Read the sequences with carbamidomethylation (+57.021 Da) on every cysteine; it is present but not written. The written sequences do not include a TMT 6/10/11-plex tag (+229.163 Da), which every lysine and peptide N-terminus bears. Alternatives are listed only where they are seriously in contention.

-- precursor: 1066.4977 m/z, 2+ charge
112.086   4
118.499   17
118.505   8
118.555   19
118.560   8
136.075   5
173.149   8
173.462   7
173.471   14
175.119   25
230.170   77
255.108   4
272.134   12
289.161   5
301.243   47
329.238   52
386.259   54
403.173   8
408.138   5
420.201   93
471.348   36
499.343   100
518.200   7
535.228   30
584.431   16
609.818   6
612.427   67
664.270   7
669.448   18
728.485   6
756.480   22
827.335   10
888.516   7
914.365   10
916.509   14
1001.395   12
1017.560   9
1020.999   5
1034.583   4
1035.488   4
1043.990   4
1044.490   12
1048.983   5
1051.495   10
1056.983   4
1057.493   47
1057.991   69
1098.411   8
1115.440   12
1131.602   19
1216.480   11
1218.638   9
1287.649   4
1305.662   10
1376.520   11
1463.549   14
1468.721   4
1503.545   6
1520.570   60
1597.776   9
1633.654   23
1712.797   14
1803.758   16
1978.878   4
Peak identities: 112.09 Imm-R-17, 136.08 Imm-Y, 175.12 y1, 230.17 whole tag, 272.13 y2-17, 289.16 y2, 301.24 a1, 329.24 b1, 386.26 b2, 403.17 y3-17, 408.14 int. YED, 420.20 y3, 471.35 a3, 499.34 b3, 518.20 y4-17, 535.23 y4, 584.43 a4, 612.43 b4, 664.27 y5, 669.45 b5, 728.49 a6, 756.48 b6, 827.34 y6, 888.52 a7, 914.37 y7, 916.51 b7, 1001.40 y8, 1017.56 b8, 1057.49 precursor-18^2+, 1057.99 precursor-17^2+, 1098.41 y9-17, 1115.44 y9, 1131.60 b9, 1216.48 y10, 1218.64 b10, 1287.65 b11-18, 1305.66 b11, 1376.52 y11, 1463.55 y12, 1468.72 b12, 1503.55 y13-17, 1520.57 y13, 1597.78 b13, 1633.65 y14, 1712.80 b14, 1803.76 y16
Ranking:
* VGLIGSCTNSSYEDMNR (firm, 99%)
Molecular formula: C84[13C]4H143N24[15N]O32S2
Calculated monoisotopic mass: 2130.9877 Da
Precursor mass error: -3.2 ppm
Bonds covered: 16 of 16
From protein: Aconitate hydratase, mitochondrial (CTHT_0048840, G0SB45)
Residues: 363-379

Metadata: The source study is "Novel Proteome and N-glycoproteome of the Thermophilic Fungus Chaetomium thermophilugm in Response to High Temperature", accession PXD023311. Biological source: Thermochaetoides thermophila. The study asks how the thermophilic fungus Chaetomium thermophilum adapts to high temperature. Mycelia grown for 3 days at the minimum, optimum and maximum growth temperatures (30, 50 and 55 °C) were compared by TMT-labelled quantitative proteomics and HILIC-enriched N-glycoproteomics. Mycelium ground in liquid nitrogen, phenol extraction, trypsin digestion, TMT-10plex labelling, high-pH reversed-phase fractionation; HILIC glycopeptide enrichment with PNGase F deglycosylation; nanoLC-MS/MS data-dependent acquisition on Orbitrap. The protease used was trypsin. Data were collected with HCD fragmentation on Q Exactive Plus.